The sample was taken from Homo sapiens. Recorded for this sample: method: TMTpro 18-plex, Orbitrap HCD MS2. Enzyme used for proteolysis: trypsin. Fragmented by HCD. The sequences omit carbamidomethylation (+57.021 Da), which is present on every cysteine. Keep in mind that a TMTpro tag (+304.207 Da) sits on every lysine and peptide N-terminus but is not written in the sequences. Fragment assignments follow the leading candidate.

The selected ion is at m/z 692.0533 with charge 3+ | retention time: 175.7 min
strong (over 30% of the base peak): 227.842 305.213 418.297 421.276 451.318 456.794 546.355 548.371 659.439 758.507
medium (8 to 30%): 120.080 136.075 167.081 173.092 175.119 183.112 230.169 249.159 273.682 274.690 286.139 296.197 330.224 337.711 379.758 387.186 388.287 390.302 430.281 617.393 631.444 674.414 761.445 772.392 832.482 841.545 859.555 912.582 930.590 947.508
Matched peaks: 451.318 -> y1 +K, 548.371 -> y2 +P, 274.690 -> y2++, 772.392 -> y4 +GS(ph), 418.297 -> b1 +I, 546.355 -> b2 +Q, 659.439 -> b3 +I, 758.507 -> b4 +V, 859.555 -> b5 +T, 930.590 -> b6 +A, 617.393 -> y3-H3PO4, 674.414 -> y4-H3PO4, 337.711 -> y4-H3PO4++, 761.445 -> y5-H3PO4, 832.482 -> y6-H3PO4, 947.508 -> y7-H3PO4, 841.545 -> b5-H2O, 912.582 -> b6-H2O, 390.302 -> a1, 631.444 -> a3, 173.092 -> TA internal, 286.139 -> AVD internal, 387.186 -> TAVD internal, 305.213 -> cleaved tag
Best match: IQIVTAVDASGS(ph)PK
ID confidence: 99%
Modified residues: phosphorylation on S12; Elemental formula: C76[13C]14H155N18[15N]4O30P; Calculated mass: 2073.1368 Da; Precursor mass error: +0.6 ppm; Bond coverage: 9 of 13; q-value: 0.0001; From protein: Nuclear receptor subfamily 2 group C member 2 (NR2C2, P49116); Location: 35-48; Taxon: Homo sapiens; Neutral mass: 2073.138 Da